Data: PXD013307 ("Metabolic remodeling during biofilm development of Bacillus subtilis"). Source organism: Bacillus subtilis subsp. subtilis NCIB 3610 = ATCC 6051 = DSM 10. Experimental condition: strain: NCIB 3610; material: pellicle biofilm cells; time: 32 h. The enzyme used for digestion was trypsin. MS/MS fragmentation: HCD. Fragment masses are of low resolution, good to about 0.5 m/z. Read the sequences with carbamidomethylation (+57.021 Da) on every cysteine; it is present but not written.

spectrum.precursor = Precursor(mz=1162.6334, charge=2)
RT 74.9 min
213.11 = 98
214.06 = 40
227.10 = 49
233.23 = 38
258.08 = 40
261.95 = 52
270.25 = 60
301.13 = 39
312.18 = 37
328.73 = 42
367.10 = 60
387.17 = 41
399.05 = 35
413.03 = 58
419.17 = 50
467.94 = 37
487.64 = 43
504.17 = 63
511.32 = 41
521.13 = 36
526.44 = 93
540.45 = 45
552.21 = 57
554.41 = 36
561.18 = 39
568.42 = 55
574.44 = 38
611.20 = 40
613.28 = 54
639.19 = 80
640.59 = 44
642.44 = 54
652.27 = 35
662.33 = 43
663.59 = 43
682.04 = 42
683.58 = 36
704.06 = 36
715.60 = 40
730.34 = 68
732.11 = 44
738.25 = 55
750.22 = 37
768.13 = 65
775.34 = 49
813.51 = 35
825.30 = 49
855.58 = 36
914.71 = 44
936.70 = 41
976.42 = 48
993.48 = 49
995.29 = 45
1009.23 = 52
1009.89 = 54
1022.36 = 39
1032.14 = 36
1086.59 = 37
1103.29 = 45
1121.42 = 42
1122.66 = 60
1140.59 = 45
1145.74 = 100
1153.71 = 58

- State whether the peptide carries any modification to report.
  No reportable modification.

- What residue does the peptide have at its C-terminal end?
  Arginine, i.e. R.

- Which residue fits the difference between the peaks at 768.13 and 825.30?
  Gap: 57.17 | Match: glycine (G) | Residue mass: 57.02

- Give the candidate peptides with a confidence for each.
  - ISGHMLEGALVAGLLSIGAEVMR (confidence 99%)

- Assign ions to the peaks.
  b3 = 258.08; y3-H2O = 387.17; b6 = 639.19; y6 = 662.33; b7 = 768.13; y7 = 775.34; b8 = 825.30; y11 = 1145.74; parent-H2O++ = 1153.71

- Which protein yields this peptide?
  Phosphoglucosamine mutase (glmM, O34824), residues 51 to 73.

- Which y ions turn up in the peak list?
  y6, y7 and y11.